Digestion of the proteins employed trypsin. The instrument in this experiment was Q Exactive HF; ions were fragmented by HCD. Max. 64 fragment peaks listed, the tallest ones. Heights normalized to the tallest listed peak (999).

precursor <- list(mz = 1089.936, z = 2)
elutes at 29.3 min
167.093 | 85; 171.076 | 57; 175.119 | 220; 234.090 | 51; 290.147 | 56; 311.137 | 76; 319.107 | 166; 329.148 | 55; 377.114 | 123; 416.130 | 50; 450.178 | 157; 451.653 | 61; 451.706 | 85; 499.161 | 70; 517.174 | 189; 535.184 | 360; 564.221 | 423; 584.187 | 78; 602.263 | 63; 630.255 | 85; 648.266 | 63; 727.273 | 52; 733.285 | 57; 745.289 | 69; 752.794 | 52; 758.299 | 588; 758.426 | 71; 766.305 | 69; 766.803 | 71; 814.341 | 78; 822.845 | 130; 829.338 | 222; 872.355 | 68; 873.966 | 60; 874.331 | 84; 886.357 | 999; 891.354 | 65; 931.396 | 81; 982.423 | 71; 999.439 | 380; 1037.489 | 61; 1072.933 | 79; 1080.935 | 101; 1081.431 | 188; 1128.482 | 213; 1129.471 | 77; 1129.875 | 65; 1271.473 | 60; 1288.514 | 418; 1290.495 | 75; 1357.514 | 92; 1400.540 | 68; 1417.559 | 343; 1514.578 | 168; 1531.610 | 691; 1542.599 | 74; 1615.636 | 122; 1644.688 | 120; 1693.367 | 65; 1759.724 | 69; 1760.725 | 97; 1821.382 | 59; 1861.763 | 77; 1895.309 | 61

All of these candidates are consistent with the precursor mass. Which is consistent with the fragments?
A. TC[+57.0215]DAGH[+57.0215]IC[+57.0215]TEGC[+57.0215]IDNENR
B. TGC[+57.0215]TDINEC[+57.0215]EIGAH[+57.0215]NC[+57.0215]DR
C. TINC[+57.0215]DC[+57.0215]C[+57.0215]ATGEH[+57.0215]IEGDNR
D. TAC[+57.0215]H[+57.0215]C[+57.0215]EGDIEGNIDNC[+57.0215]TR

Candidate B.

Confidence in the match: 0.90
Ions assigned: 175.12 y1 | 290.15 y2 | 450.18 y3 | 564.22 y4 | 758.30 y5 | 829.34 y6 | 886.36 y7 | 999.44 y8 | 1128.48 y9 | 1288.51 y10 | 1417.56 y11 | 1531.61 y12 | 766.31 y12^2 | 1644.69 y13 | 822.85 y13^2 | 1759.72 y14 | 319.11 b3 | 535.18 b5 | 648.27 b6 | 891.35 b8 | 1615.64 b14 | 982.42 y8-NH3 | 1271.47 y10-NH3 | 1400.54 y11-NH3 | 1514.58 y12-NH3 | 814.34 y13-NH3^2 | 517.17 b5-H2O | 630.26 b6-H2O | 745.29 b7-NH3 | 874.33 b8-NH3 | 1080.94 prec-H2O^2 | 1081.43 prec-NH3^2 | 377.11 int. C[+57.0215]TD | 584.19 int. H[+57.0215]NC[+57.0215]D | 766.80 y12^2 M+1 | 1760.73 y14 M+1